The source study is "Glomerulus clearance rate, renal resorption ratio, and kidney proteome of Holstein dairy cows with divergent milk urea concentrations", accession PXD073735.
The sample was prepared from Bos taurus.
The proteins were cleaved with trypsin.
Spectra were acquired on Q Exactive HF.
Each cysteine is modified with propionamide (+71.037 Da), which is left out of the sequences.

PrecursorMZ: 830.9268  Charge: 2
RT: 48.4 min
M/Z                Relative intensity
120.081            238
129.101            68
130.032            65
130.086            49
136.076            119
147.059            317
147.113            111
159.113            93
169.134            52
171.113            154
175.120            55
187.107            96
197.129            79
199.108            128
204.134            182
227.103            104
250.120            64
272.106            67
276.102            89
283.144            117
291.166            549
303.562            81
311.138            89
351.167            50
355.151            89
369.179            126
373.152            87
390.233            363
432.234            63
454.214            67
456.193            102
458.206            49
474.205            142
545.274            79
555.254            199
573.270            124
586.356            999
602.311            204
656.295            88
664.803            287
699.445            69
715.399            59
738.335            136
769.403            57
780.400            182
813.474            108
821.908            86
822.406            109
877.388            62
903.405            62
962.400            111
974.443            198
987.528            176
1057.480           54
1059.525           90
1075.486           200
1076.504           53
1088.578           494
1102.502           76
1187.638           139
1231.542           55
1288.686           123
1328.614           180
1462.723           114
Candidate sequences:
1. TPCTVTCNIPVVSGK (confidence 99%)
Chemical formula: C70H121N19O23S2
Theoretical neutral mass: 1659.8324 Da
Precursor mass error: +4.0 ppm
Intensity explained: 64%
Measured neutral mass: 1659.839 Da
Residues the ladder does not order: P10-V11
Peak labels: 129.10 (y1-H2O); 130.09 (y1-NH3); 147.11 (y1); 169.13 (int(PV-CO)); 171.11 (a2); 187.11 (y2-NH3); 197.13 (int(PV)); 199.11 (b2); 204.13 (y2); 272.11 (int(PC)); 276.10 (int(CT)); 291.17 (y3); 373.15 (b3); 390.23 (y4); 456.19 (b4-H2O); 474.21 (b4); 545.27 (a5); 555.25 (b5-H2O); 573.27 (b5); 586.36 (y6); 656.30 (b6-H2O); 699.45 (y7); 780.40 (y14++); 813.47 (y8); 821.91 (prec-H2O++); 822.41 (prec-NH3++); 962.40 (b8); 987.53 (y9); 1057.48 (b9-H2O); 1075.49 (b9); 1088.58 (y10); 1187.64 (y11); 1288.69 (y12); 1462.72 (y13)